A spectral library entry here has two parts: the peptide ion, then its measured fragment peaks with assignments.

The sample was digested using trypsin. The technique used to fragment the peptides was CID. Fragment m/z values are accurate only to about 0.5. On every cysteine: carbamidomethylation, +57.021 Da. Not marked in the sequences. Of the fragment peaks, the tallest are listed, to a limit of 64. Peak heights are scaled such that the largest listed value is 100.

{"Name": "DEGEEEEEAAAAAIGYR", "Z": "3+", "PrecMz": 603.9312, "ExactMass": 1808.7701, "peak_list": [[272.19, 13], [338.25, 26, "y2"], [395.28, 64, "y3"], [396.29, 25], [432.28, 10, "y9²⁺"], [503.36, 10], [508.36, 34, "y4"], [509.49, 11, "y4 iso1"], [517.49, 16], [545.49, 18, "b10²⁺"], [560.94, 7], [572.59, 6], [575.47, 7], [577.76, 7], [579.38, 23, "y5"], [580.62, 35, "b11²⁺"], [581.29, 16], [582.32, 7], [583.67, 17], [584.66, 7], [585.69, 7], [586.58, 8], [588.52, 13], [590.72, 8], [591.78, 6], [593.38, 7], [594.19, 7], [595.08, 11], [596.32, 9], [616.49, 41, "b12²⁺"], [646.39, 8], [650.44, 14, "y6"], [651.68, 49, "b13²⁺"], [652.40, 40], [653.40, 7], [671.66, 6], [675.39, 6], [686.46, 26], [687.50, 8], [689.77, 8], [694.27, 8], [697.67, 6], [698.99, 8], [700.10, 8], [706.07, 7], [707.15, 6], [708.49, 100, "b14²⁺"], [709.32, 17], [715.06, 6], [718.98, 8], [721.40, 10, "y7"], [737.00, 57, "b15²⁺"], [737.89, 17], [742.27, 6], [743.63, 7], [747.97, 35], [749.17, 21], [750.18, 8], [757.03, 11], [783.41, 6, "y15²⁺"], [860.50, 7], [985.72, 11], [986.71, 7], [1302.51, 9, "b13"]]}
Estimated probability: 99%